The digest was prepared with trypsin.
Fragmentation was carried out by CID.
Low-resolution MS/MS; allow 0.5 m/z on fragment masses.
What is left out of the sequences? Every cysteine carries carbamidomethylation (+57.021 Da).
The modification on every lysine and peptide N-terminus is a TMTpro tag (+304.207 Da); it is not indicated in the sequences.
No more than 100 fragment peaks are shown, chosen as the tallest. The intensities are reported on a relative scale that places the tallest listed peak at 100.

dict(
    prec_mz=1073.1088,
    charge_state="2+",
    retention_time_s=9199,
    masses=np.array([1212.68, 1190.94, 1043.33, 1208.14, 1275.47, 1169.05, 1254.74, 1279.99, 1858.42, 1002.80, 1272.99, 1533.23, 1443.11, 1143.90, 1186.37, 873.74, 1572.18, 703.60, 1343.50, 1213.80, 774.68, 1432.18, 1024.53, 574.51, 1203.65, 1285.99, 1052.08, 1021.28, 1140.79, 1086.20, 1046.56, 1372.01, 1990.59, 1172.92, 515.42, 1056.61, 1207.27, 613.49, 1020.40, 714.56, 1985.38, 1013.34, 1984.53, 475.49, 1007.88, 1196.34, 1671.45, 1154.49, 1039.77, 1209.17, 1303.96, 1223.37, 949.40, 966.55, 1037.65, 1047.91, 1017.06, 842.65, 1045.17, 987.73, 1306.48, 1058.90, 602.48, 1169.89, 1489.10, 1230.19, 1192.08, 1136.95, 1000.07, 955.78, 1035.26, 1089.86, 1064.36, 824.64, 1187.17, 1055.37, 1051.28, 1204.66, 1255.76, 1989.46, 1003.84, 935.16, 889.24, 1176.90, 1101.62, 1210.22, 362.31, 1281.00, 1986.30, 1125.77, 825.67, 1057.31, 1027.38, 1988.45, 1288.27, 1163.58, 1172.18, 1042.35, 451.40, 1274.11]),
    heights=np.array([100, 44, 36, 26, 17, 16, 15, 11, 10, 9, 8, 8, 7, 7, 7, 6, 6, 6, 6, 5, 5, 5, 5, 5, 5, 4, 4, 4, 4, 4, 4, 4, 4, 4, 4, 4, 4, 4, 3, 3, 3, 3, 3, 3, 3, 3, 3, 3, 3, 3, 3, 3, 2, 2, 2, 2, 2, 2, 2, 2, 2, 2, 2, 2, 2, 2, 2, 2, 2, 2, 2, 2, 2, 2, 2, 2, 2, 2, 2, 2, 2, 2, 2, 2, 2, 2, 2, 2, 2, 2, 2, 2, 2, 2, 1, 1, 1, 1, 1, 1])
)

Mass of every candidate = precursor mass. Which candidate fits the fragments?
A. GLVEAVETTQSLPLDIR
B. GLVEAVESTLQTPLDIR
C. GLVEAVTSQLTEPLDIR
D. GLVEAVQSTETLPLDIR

The answer is GLVEAVESTLQTPLDIR, option B.

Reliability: 0.99
What each peak is:
475.49 → b2
574.51 → b3
613.49 → y5
703.60 → b4
714.56 → y6
774.68 → b5
842.65 → y7
873.74 → b6
1002.80 → b7
1003.84 → b7 iso1
1039.77 → y9-NH3
1089.86 → b8
1143.90 → y10
1172.92 → b9-H2O
1190.94 → b9
1192.08 → b9 iso1
1254.74 → y11-H2O
1255.76 → y11-H2O iso1
1272.99 → y11
1274.11 → y11 iso1
1285.99 → b10-H2O
1303.96 → b10
1372.01 → y12
1432.18 → b11
1443.11 → y13
1533.23 → b12
1572.18 → y14
1858.42 → b15